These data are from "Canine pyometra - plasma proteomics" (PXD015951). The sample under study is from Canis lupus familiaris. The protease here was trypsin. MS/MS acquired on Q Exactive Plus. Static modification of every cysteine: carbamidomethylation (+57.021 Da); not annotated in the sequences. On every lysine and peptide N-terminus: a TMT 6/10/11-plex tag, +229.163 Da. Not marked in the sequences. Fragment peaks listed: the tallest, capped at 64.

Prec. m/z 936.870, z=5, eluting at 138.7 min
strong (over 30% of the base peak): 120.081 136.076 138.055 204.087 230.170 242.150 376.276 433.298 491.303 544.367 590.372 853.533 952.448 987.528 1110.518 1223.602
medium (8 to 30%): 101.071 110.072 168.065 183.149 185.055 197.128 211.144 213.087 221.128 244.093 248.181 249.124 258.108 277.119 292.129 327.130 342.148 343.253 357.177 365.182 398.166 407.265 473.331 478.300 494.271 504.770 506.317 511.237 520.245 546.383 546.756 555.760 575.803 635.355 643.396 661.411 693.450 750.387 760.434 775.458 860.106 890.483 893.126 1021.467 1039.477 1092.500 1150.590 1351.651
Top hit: IYEDSDSALQLQDFYQEVANPLLTAVTFEYPDNAVDK
How sure: probable
Mods: only the fixed ones; Molecular formula: C206[13C]8H321N45[15N]2O70; Backbone bonds with an ion: 17 of 36; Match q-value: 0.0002; Protein: Inter-alpha-trypsin inhibitor heavy chain 4 (ITIH4, A0A8C0M760); Residues: 509-545; Organism: Canis lupus; Precursor neutral mass: 4679.314 Da
Annotation: 376.28 is y1 +K, 491.30 is y2 +D, 590.37 is y3 +V, 661.41 is y4 +A, 775.46 is y5 +N, 890.48 is y6 +D, 987.53 is y7 +P, 494.27 is y7²⁺, 1150.59 is y8 +Y, 575.80 is y8²⁺, 343.25 is b1 +I, 506.32 is b2 +Y, 635.36 is b3 +E, 750.39 is b4 +D, 952.45 is b6 +SD, 1039.48 is b7 +S, 1110.52 is b8 +A, 1223.60 is b9 +L, 1351.65 is b10 +Q, 643.40 is y4-H2O, 1021.47 is b7-H2O, 1092.50 is b8-H2O, 183.15 is PL-CO internal, 211.14 is PL internal, 213.09 is PD internal, 221.13 is TF-CO internal, 242.15 is LQ internal, 244.09 is QD internal, 249.12 is TF internal, 258.11 is QE internal, 277.12 is FE internal, 292.13 is YQ internal, 327.13 is PDN internal, 357.18 is LQD internal, 398.17 is PDNA internal, 101.07 is Imm-Q, 120.08 is Imm-F, 136.08 is Imm-Y, 230.17 is whole tag